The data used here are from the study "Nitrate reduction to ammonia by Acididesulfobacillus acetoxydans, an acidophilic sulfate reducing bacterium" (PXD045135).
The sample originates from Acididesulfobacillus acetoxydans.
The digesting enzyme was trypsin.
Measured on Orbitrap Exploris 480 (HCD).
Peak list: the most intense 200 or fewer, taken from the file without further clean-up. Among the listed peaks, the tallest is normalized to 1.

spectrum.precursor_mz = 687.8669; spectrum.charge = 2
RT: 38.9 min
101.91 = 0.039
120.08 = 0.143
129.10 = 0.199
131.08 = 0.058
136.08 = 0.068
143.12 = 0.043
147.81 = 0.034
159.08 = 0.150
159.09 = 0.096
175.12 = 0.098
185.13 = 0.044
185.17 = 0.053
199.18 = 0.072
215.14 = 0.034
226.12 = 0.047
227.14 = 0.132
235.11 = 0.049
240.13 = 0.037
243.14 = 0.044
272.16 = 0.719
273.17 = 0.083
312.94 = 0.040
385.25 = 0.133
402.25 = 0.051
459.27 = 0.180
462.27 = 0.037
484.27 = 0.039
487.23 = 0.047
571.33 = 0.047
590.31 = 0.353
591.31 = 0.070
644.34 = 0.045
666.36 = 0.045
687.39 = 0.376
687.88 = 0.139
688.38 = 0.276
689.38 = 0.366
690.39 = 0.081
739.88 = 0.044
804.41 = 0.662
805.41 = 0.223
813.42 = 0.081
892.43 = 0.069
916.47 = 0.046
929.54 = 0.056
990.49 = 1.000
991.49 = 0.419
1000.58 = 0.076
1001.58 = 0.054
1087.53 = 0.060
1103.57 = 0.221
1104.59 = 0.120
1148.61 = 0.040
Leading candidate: SALLWDVMGGVAR (confidence 99%)
Mods: none; Chemical formula: C61H99N17O17S; Monoisotopic mass: 1373.7126 Da; Precursor mass error: +4.9 ppm; Intensity explained: 61%; Backbone bonds with an ion: 9 of 12; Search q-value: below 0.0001; Species: Acididesulfobacillus acetoxydans
Explained peaks:
a2: 131.08
b2: 159.08
immonium W: 159.09
y1: 175.12
AL internal: 185.13
b3: 272.16
b3 isotope: 273.17
b4: 385.25
y4: 402.25
y5: 459.27
y9-NH3²⁺: 487.23
b5: 571.33
y6: 590.31
y6 isotope: 591.31
y12²⁺: 644.34
y8: 804.41
y8 isotope: 805.41
b8: 916.47
y9: 990.49
y9 isotope: 991.49
y10: 1103.57